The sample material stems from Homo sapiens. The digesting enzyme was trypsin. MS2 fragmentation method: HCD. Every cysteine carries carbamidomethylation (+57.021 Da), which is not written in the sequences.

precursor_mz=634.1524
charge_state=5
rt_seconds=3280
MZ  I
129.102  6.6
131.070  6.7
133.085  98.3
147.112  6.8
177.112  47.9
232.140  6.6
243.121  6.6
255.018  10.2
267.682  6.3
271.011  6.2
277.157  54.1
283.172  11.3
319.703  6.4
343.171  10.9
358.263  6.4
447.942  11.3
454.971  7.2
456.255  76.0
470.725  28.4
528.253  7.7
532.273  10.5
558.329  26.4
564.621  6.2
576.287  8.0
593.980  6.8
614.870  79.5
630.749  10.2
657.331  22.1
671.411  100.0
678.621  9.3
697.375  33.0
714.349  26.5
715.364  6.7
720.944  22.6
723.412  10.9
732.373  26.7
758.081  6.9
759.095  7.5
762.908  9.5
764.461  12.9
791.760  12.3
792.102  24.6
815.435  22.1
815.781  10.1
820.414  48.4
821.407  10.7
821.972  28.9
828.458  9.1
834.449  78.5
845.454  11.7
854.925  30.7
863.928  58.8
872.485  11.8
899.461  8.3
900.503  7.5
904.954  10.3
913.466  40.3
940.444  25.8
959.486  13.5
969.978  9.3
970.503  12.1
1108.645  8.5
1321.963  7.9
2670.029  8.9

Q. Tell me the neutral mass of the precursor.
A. 3165.726 Da, from (m/z − 1.00728) × 5.

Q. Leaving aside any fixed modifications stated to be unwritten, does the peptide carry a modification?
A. Nope.

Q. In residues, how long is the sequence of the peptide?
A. Residues: 30.

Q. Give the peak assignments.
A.
ion	m/z
y1 +K	147.112
y6	532.273
y11++	558.329
y12++ +I	614.870
y13++ +I	671.411
y13+++	447.942
y14++ +V	720.944
y15++ +S	764.461
y16++ +D	821.972
y21+++	758.081
y22+++ +T	791.760
y23+++ +A	815.435
y24+++ +G	834.449
b3 +ARD	343.171
b4 +I	456.255
b5++ +P	277.157
b7 +LG	723.412
b13++	697.375
b14++ +M	762.908
b15++ +D	820.414
b16++ +S	863.928
b16+++	576.287
b17++ +V	913.466
y1-H2O	129.102
b16-H2O++	854.925
b17-NH3++	904.954
precursor-NH3^5	630.749

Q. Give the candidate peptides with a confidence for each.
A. ARDIPLGATVRNEMDSVIISRIVKGGAAEK (prob. 0.99)

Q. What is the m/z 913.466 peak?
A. The peak at m/z 913.466 is the ion b17++, which here means the first 17 residues (ARDIPLGATVRNEMDSV), charge 2+.